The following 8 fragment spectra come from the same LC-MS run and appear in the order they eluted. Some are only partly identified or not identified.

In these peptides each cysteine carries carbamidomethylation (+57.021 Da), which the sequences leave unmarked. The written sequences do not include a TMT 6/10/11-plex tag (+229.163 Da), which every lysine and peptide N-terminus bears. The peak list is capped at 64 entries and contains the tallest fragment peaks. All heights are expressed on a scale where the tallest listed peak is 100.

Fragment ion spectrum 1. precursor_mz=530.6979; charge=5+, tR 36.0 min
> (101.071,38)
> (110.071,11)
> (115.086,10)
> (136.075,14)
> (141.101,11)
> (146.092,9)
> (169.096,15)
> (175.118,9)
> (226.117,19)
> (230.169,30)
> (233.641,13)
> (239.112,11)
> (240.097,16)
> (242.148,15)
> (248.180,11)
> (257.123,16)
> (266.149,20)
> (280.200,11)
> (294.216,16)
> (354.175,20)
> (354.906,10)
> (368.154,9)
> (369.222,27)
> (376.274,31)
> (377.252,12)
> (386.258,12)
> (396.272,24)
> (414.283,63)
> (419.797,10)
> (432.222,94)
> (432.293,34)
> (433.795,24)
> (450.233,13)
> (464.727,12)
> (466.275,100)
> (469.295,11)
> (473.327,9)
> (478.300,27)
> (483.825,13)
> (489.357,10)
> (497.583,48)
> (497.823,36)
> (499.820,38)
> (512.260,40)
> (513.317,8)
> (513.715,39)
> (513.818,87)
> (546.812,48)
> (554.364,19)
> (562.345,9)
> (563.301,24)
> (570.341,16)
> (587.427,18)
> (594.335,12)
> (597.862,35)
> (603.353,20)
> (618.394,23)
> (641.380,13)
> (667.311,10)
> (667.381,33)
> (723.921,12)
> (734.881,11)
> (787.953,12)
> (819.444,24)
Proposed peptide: KPS[Phospho]LQLQLQQQPQQPPPR
Confidence: 0.99
Lower-ranked matches: none found
Modified residues: phosphorylation on S3 | Cleavages seen: 11 of 17 | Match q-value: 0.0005 | Protein match: Unconventional myosin-XVIIIa isoform X14 (myo18ab, A0AB32T3Q9) | Protein positions: 184-201 | Measured neutral mass: 2648.453 Da
Fragment annotation: immonium Q (101.071), y1 (175.118), tag ion (230.169), y4²⁺ (233.641), b1²⁺ (294.216), internal-QQP (354.175), y3 (369.222), b3-H3PO4²⁺ (377.252), b4-H3PO4²⁺ (433.795), y4 (466.275), b5-H3PO4²⁺ (497.823), b5²⁺ (546.812), b6-H3PO4²⁺ (554.364), b1 (587.427), y5 (594.335), b6²⁺ (603.353), b7-H3PO4²⁺ (618.394), b7²⁺ (667.381), b8²⁺ (723.921), b9²⁺ (787.953), y7 (819.444)

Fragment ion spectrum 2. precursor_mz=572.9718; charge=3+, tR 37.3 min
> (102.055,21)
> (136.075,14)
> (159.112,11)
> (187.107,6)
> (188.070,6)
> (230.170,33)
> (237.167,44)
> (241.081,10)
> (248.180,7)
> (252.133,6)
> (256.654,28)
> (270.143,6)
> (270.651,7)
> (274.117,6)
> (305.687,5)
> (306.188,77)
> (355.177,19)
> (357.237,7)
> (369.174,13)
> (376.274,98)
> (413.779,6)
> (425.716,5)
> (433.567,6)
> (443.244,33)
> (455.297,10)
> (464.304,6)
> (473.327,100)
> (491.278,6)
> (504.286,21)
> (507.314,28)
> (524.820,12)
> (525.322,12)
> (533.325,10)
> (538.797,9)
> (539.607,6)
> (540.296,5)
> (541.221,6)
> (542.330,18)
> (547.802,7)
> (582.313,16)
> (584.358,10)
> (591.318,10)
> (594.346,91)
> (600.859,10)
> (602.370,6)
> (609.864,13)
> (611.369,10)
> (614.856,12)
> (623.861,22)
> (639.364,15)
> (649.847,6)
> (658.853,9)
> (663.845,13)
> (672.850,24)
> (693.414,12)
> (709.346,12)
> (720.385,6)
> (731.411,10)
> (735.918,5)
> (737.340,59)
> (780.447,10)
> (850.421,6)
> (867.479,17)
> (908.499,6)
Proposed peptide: SGS[Phospho]PVLSSVSMK
Confidence: 0.90
Lower-ranked matches: S[Phospho]GSPVLSSVSMK (confidence 0.10)
Localization is not certain.
Modified residues: phosphorylation on S3 | Cleavages seen: 8 of 11 | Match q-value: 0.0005 | Protein match: Uncharacterized protein isoform X1 (LOC568664, A0AC58IGN8) | Protein positions: 101-112 | Measured neutral mass: 1715.894 Da
Fragment annotation (first sequence): tag ion (230.170), y1 (376.274), b3-H3PO4 (443.244), y2 (507.314), b4-H3PO4 (540.296), b3 (541.221), y3 (594.346), b5-H3PO4 (639.364), y4 (693.414), a5 (709.346), b5 (737.340), y5 (780.447), b6 (850.421), y6 (867.479)

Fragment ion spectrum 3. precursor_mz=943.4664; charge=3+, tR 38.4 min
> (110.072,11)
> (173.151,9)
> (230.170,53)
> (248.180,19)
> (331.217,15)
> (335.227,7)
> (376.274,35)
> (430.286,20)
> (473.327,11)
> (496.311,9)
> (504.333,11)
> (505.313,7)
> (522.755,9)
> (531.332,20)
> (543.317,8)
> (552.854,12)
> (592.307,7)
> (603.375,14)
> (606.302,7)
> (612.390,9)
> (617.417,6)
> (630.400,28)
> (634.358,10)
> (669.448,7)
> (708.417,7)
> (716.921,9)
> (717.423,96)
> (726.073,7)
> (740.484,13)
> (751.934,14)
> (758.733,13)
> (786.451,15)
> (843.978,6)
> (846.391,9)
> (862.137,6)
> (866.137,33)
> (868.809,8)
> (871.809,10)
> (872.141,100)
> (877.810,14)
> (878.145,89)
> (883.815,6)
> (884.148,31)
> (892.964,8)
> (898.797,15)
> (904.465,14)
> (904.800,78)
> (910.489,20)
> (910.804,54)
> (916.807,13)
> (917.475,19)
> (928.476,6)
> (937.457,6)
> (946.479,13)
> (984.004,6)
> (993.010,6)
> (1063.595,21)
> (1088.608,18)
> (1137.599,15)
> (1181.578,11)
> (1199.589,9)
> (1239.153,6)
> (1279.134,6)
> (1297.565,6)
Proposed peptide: TVTVS[Phospho]SCPSS[Phospho]PMTLKEEK
Confidence: 0.80
Lower-ranked matches: TVTVSS[Phospho]CPSS[Phospho]PMTLKEEK (confidence 0.10)
Localization is not certain.
Protein match: Uncharacterized protein znf271 isoform X2 (znf271, A0AC58IT98) | Protein positions: 1080-1097 | Measured neutral mass: 2827.377 Da
Fragment annotation (first sequence): tag ion (230.170), b1 (331.217), y1 (376.274), b2 (430.286), y4²⁺ (496.311), y2 (505.313), b3 (531.332), y5²⁺ (552.854), y6²⁺ (603.375), b4-H2O (612.390), b4 (630.400), y3 (634.358), y8-H2O²⁺ (708.417), y8²⁺ (717.423), y9-H3PO4²⁺ (751.934), b6-H3PO4 (786.451), y11-H3PO4²⁺ (843.978), y11²⁺ (892.964), parent-H3PO4³⁺ (910.804), parent-H2O³⁺ (937.457), b7-H3PO4 (946.479), b10-H3PO4 (1297.565)

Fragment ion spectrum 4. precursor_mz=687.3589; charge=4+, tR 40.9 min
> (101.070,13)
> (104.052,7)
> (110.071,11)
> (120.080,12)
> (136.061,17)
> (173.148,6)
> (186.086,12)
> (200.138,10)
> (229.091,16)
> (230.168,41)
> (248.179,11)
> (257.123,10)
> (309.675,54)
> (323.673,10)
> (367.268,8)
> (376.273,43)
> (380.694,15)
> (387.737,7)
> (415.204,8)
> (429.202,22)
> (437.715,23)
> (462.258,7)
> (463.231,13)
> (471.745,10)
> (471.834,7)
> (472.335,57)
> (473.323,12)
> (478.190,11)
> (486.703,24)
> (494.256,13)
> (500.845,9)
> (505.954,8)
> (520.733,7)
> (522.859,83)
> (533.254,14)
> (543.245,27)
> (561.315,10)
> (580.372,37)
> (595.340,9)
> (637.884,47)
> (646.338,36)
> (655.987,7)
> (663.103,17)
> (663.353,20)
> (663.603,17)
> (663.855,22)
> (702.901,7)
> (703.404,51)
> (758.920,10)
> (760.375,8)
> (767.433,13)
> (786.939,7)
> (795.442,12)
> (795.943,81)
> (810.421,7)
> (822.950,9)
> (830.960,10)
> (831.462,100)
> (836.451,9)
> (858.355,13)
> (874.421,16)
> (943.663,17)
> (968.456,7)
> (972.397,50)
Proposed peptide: SM[Oxidation]S[Phospho]INNIAGQMDDTPLKK
Confidence: 0.70
Lower-ranked matches: S[Phospho]M[Oxidation]SINNIAGQMDDTPLKK (confidence 0.30)
Localization is not certain.
Protein match: A-kinase anchor protein 13 isoform X1 (akap13, A0A8M3AWE0) | Protein positions: 1652-1669 | Measured neutral mass: 2745.406 Da
Fragment annotation (first sequence): immonium Q (101.070), immonium M (104.052), internal-GQ (186.086), internal-NN (229.091), tag ion (230.168), internal-AGQ (257.123), y2²⁺ (367.268), y1 (376.273), y4²⁺ (472.335), y5²⁺ (522.859), b3-H3PO4 (533.254), y6²⁺ (580.372), y7²⁺ (637.884), b4-H3PO4 (646.338), y8²⁺ (703.404), y9-NH3²⁺ (758.920), b5-H3PO4 (760.375), y9²⁺ (767.433), y10-H2O²⁺ (786.939), y10²⁺ (795.943), y11-NH3²⁺ (822.950), y11²⁺ (831.462), b5 (858.355), b6-H3PO4 (874.421), y4 (943.663), b6 (972.397)

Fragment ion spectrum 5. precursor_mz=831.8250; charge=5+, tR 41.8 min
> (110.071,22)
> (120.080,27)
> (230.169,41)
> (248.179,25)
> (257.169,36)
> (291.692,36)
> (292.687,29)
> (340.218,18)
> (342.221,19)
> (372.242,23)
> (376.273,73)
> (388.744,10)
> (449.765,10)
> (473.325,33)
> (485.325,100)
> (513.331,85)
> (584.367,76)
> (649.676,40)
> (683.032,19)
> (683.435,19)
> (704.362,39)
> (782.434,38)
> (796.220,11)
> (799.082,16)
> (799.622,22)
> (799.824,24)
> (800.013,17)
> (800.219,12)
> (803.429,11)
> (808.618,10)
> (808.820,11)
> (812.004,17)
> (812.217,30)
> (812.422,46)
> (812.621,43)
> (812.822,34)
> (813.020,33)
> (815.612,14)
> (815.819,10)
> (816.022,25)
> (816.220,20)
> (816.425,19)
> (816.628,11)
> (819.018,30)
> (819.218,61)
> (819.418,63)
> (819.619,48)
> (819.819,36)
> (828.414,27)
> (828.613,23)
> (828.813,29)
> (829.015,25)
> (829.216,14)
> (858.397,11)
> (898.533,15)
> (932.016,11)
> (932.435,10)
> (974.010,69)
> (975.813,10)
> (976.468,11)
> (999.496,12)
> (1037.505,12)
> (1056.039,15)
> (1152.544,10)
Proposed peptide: AAIPPPVFEDSDRPRS[Phospho]PPGPANSFLANM[Oxidation]GGTVAHK
Confidence: 0.80
Lower-ranked matches: AAIPPPVFEDS[Phospho]DRPRSPPGPANSFLANM[Oxidation]GGTVAHK (confidence 0.05)
Localization is not certain.
Protein match: Splicing factor 45 (rbm17, A0A8M2BC07) | Protein positions: 208-242 | Measured neutral mass: 4154.089 Da
Fragment annotation (first sequence): immonium H (110.071), immonium F (120.080), tag ion (230.169), y2²⁺ (257.169), y3²⁺ (292.687), y4²⁺ (342.221), b2 (372.242), y1 (376.273), y7²⁺ (449.765), b3 (485.325), y2 (513.331), y3 (584.367), y4 (683.435), y19³⁺ (704.362), parent-H3PO4⁵⁺ (812.217), parent-H3PO4⁵⁺ M+1 (812.422), parent-H3PO4⁵⁺ M+2 (812.621), parent-H3PO4⁵⁺ M+3 (812.822), parent-CH4SO⁵⁺ (819.018), parent-CH4SO⁵⁺ M+1 (819.218), parent-CH4SO⁵⁺ M+2 (819.418), parent-CH4SO⁵⁺ M+3 (819.619), parent-NH3⁵⁺ (828.414), parent-NH3⁵⁺ M+1 (828.613), parent-NH3⁵⁺ M+2 (828.813), parent-NH3⁵⁺ M+3 (829.015), b16-H3PO4²⁺ (974.010), b25³⁺ (975.813), b26³⁺ (999.496), b27³⁺ (1037.505), y19²⁺ (1056.039)

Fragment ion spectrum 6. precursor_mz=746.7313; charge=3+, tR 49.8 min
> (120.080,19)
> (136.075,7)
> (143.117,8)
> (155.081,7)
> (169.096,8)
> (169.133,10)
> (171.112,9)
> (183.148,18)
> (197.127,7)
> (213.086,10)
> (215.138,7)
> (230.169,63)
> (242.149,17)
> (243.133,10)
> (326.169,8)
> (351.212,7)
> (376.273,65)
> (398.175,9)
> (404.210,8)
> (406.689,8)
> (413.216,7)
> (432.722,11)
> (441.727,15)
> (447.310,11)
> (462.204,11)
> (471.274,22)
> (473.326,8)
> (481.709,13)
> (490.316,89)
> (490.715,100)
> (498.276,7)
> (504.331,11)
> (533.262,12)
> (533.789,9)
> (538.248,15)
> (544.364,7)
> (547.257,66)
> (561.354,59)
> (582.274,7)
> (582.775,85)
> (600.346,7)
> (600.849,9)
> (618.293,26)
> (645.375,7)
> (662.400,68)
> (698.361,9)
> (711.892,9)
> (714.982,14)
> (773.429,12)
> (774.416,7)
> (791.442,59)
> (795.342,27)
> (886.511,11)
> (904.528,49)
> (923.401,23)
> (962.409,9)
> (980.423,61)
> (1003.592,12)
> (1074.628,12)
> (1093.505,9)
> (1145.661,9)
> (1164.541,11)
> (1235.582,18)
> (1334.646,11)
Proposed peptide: ATS[Phospho]PEQGLAAVLETANK
Confidence: 0.90
Lower-ranked matches: AT[Phospho]SPEQGLAAVLETANK (confidence 0.10)
Localization is not certain.
Modified residues: phosphorylation on S3 | Cleavages seen: 12 of 16 | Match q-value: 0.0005 | Protein match: Coiled-coil and C2 domain-containing protein 1B (cc2d1b, A0A0R4ILN1) | Protein positions: 456-472 | Measured neutral mass: 2237.172 Da
Fragment annotation (first sequence): internal-GL-CO (143.117), internal-GL (171.112), internal-LE-CO (215.138), tag ion (230.169), internal-GLA (242.149), internal-LE (243.133), y1 (376.273), b3-H3PO4 (471.274), y2 (490.316), y3 (561.354), y4-NH3 (645.375), y4 (662.400), y5-H2O (773.429), y5-NH3 (774.416), y5 (791.442), b5 (795.342), y6-H2O (886.511), y6 (904.528), b6 (923.401), b7-H2O (962.409), b7 (980.423), y7 (1003.592), y8 (1074.628), b8 (1093.505), y9 (1145.661), b9 (1164.541), b10 (1235.582), b11 (1334.646)

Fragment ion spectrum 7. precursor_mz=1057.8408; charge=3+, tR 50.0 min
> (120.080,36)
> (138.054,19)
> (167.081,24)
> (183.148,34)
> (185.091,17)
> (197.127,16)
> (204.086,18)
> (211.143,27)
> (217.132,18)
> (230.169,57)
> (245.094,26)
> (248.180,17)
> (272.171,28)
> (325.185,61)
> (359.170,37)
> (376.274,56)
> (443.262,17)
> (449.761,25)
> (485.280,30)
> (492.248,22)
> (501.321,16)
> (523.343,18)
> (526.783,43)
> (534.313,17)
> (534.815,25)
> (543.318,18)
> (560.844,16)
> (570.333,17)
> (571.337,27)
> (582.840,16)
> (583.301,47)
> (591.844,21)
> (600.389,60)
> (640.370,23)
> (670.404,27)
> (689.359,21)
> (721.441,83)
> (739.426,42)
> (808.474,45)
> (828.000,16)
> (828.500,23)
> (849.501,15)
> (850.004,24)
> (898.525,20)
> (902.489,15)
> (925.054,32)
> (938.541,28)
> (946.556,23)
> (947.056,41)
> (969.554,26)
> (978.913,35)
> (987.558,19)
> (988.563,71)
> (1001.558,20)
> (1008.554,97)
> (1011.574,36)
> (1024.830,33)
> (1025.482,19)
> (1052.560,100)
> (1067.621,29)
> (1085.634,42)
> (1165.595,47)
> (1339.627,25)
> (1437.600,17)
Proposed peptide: NINVS[Phospho]PTDGDDPFNPLNPM[Oxidation]SPTFK
Confidence: 0.90
Lower-ranked matches: none found
Modified residues: phosphorylation on S5 and oxidation on M19 | Cleavages seen: 8 of 23 | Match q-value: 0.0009 | Protein match: Uncharacterized protein lsp1a isoform X1 (lsp1a, A0A8M1RN68) | Protein positions: 348-371 | Measured neutral mass: 3170.501 Da
Fragment annotation: immonium F (120.080), tag ion (230.169), internal-NPL (325.185), internal-PFN (359.170), y1 (376.274), y2 (523.343), y7²⁺ (526.783), b3 (571.337), b4 (670.404), y4 (721.441), b5-H3PO4 (739.426), y5 (808.474), y7-CH4SO (988.563), y7 (1052.560), b11-H3PO4 (1339.627), b11 (1437.600)

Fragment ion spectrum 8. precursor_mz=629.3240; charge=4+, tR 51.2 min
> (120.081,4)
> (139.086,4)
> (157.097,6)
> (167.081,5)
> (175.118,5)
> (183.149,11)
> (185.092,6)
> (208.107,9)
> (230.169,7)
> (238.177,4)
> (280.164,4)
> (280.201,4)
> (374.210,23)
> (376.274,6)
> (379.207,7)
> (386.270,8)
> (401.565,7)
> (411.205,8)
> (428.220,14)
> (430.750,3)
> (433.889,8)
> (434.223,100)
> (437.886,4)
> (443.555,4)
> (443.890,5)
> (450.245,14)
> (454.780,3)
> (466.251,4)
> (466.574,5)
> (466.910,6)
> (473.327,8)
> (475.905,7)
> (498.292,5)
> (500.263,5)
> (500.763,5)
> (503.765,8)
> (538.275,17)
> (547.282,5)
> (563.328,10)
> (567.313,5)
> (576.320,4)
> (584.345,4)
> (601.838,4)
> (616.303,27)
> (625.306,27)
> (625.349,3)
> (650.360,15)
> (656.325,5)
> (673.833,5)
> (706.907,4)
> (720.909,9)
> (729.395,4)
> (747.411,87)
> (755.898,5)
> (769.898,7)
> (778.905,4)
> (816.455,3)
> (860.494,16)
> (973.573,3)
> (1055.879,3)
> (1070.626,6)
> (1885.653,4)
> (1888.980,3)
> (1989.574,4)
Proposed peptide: RPSVS[Phospho]LGSSS[Phospho]PPLLPSLAGFR
Confidence: 0.45
Lower-ranked matches: RPS[Phospho]VSLGSSS[Phospho]PPLLPSLAGFR (confidence 0.25); RPSVS[Phospho]LGSS[Phospho]SPPLLPSLAGFR (confidence 0.10); RPS[Phospho]VSLGSS[Phospho]SPPLLPSLAGFR (confidence 0.05)
Localization is not certain.
Protein match: Rho GTPase-activating protein 35 (arhgap35a, E7F8G5) | Protein positions: 770-790 | Measured neutral mass: 2513.267 Da
Fragment annotation (first sequence): immonium F (120.081), internal-PS-CO (157.097), internal-PS-H2O (167.081), y1 (175.118), internal-PS (185.092), tag ion (230.169), y7²⁺ (374.210), y3 (379.207), b1 (386.270), y8²⁺ (430.750), y4 (450.245), b7-H3PO4²⁺ (454.780), b6-H2O²⁺ (466.251), b8-H3PO4²⁺ (498.292), b7²⁺ (503.765), b8-H2O²⁺ (538.275), b8²⁺ (547.282), y5 (563.328), y11²⁺ (584.345), b10-H3PO4²⁺ (625.306), y6 (650.360), b11-H3PO4²⁺ (673.833), y7-H2O (729.395), y7 (747.411), b13-H3PO4²⁺ (778.905), y8 (860.494), y9 (973.573), y10 (1070.626)

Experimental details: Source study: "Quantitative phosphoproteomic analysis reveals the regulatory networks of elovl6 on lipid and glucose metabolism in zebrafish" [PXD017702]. The sample originates from Danio rerio. Recorded for this sample: material: liver; extract: IMAC phosphopeptide enrichment; tmt mix: wild type and elovl6 knockout livers. Digestion protease: trypsin. Spectra from Q Exactive Plus, fragmentation method HCD.